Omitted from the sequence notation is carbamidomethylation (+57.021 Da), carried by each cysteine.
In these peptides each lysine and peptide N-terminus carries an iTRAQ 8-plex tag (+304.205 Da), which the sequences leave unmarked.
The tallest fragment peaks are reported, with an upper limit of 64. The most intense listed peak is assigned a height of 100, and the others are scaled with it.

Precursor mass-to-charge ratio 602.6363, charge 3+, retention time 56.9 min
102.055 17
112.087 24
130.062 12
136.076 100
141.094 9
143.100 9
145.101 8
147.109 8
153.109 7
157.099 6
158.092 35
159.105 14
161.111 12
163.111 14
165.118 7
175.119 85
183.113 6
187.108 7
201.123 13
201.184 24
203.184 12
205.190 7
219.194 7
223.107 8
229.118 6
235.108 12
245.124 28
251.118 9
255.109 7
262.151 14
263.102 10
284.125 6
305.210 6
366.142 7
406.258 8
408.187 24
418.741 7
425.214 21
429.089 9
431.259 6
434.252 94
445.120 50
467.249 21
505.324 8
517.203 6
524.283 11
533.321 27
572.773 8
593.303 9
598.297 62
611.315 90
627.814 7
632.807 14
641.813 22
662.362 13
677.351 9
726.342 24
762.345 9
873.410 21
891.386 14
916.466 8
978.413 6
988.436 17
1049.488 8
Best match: EVERDFDSVYSR
Match probability: 99%
Calculated monoisotopic mass: 1804.8898 Da
Matched intensity: 72%
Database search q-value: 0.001
From protein: Small G protein signaling modulator 3 (Sgsm3, Q6P6R7)
Residues: 598-609
Explained peaks:
102.06	Imm-E
112.09	Imm-R-17
136.08	Imm-Y
158.09	y1-17
175.12	y1
187.11	int(SV)
201.12	int(VE-28)
229.12	int(VE)
235.11	int(DF-28)
245.12	y2-17
262.15	y2
263.10	int(DF)
305.21	intact tag
406.26	a1
408.19	y3-17
425.21	y3
434.25	b1
467.25	b5^2
505.32	a2
524.28	y4
533.32	b2
572.77	y9^2
593.30	y5-18
598.30	b7^2
611.32	y5
632.81	b8-18^2
641.81	b8^2
662.36	b3
726.34	y6
873.41	y7
916.47	b5-17
988.44	y8

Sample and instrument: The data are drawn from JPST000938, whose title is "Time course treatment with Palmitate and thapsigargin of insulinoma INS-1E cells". Sample from Rattus rattus. The peptides result from digestion with trypsin. Peptides were fragmented with HCD and the spectra were recorded on LTQ Orbitrap Velos.